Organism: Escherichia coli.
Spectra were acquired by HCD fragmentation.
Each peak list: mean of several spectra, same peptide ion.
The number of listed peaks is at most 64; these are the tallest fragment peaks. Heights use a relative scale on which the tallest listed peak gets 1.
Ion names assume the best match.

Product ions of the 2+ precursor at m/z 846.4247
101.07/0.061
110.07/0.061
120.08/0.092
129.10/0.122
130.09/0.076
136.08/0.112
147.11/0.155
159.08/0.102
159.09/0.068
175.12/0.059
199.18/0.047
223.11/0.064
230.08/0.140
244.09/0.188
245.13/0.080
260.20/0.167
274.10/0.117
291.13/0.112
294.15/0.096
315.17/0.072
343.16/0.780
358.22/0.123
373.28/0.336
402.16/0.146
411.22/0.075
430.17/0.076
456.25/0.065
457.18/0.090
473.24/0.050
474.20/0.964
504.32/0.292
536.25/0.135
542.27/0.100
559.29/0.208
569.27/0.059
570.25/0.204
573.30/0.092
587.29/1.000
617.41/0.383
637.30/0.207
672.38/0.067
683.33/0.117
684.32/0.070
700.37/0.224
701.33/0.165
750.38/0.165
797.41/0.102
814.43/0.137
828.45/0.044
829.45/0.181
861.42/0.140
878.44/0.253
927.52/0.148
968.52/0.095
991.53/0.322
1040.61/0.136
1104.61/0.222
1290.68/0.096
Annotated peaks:
m/z 101.07: imm Q
m/z 129.10: y1-H2O
m/z 130.09: y1-NH3
m/z 147.11: y1
m/z 159.08: b2
m/z 159.09: imm W
m/z 274.10: b3
m/z 294.15: y2
m/z 402.16: b4
m/z 430.17: internal DQW
m/z 536.25: y4
m/z 573.30: y5-CH4SO
m/z 637.30: y5
m/z 750.38: y6
m/z 814.43: prec-CH4SO++
m/z 861.42: y7-NH3
m/z 878.44: y7
m/z 927.52: y8-CH4SO
m/z 991.53: y8
m/z 1040.61: y9-CH4SO
m/z 1104.61: y9
m/z 1290.68: y10
Call: SADQWLIQLTNQM(+15.99)K
Probability correct: 99%
PTMs: oxidation on M13; Calculated mass: 1690.8349 Da; Order not fixed by the main ion series: S1-A2, N11-Q12